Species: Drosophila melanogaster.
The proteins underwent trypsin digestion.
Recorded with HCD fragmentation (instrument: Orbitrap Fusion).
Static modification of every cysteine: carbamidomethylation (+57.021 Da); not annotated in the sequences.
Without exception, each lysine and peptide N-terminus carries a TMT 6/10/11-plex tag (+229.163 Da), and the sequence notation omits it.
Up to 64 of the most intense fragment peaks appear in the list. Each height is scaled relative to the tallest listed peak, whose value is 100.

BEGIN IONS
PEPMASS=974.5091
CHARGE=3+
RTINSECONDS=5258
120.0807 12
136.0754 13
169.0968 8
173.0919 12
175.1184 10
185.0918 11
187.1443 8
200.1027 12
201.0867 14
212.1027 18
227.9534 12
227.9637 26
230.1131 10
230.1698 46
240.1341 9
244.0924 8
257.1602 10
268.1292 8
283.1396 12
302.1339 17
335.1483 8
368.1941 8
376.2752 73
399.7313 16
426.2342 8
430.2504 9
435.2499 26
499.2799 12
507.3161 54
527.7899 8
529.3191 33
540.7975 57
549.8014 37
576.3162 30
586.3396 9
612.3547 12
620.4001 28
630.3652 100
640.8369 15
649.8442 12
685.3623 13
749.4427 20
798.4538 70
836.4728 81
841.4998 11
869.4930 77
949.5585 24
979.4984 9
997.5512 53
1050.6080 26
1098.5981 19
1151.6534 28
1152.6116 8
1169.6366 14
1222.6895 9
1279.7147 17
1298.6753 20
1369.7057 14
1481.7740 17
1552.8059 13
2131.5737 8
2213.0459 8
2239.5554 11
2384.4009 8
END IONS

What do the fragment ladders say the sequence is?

Since the precursor at m/z 974.5091 has charge 3+, its neutral mass is 2920.505 Da.

y series, read from the C-terminus, beginning at water plus a proton (19.018):
y1 376.2752: +357.2574 = K(+229.16)
y2 507.3161: +131.0409 = M
y3 620.4001: +113.0840 = L/I
y4 749.4427: +129.0426 = E
y5 836.4728: +87.0301 = S
y6 949.5585: +113.0857 = L/I
y7 1050.6080: +101.0495 = T
y8 1151.6534: +101.0454 = T
y9 1222.6895: +71.0361 = A
y10 1279.7147: +57.0252 = G
y12 1481.7740: +202.0593 = possibly A + M, or D + S
y13 1552.8059: +71.0319 = A
From: last y ion; to: whole peptide (MH+); difference: 1368.71 = a gap, left open

The b ladder begins at 1.007 (a proton) and is read from the N-terminus:
b2 430.2504: +429.2431 = possibly A + E, after taking off the terminal +229.16
b3 529.3191: +99.0687 = V
b4 630.3652: +101.0461 = T
b6 798.4538: +168.0886 = possibly A + P
b7 869.4930: +71.0392 = A
b8 997.5512: +128.0582 = Q
b9 1098.5981: +101.0469 = T
b10 1169.6366: +71.0385 = A
b11 1298.6753: +129.0387 = E
b12 1369.7057: +71.0304 = A

The steps fix [gap 429.2431]VT[gap 168.0886]AQTAEAA[gap 202.0593]GATTLSELMK, where a mass stands for residues that they leave open. L stands for leucine or isoleucine, which have the same mass.

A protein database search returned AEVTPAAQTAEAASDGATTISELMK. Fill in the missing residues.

(+229.16)-AE accounts for the 429.2431 gap (calc. 429.243).
PA accounts for the 168.0886 gap (calc. 168.090).
SD accounts for the 202.0593 gap (calc. 202.059).
Total: 2920.511 Da calculated, 2920.505 Da from the precursor.

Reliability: very high, 99%
Fragment matches: 169.0968 int(PA); 173.0919 int(TA); 200.1027 int(AQ); 201.0867 int(AE); 212.1027 int(QT-H2O); 230.1131 int(QT); 230.1698 whole tag; 240.1341 int(PAA); 244.0924 int(DGA); 302.1339 int(TAE); 368.1941 int(PAAQ); 376.2752 y1; 430.2504 b2; 507.3161 y2; 529.3191 b3; 612.3547 b4-H2O; 620.4001 y3; 630.3652 b4; 749.4427 y4; 798.4538 b6; 836.4728 y5; 841.4998 a7; 869.4930 b7; 949.5585 y6; 997.5512 b8; 1050.6080 y7; 1098.5981 b9; 1151.6534 y8; 1152.6116 b10-NH3; 1169.6366 b10; 1222.6895 y9; 1279.7147 y10; 1298.6753 b11; 1369.7057 b12; 1481.7740 y12; 1552.8059 y13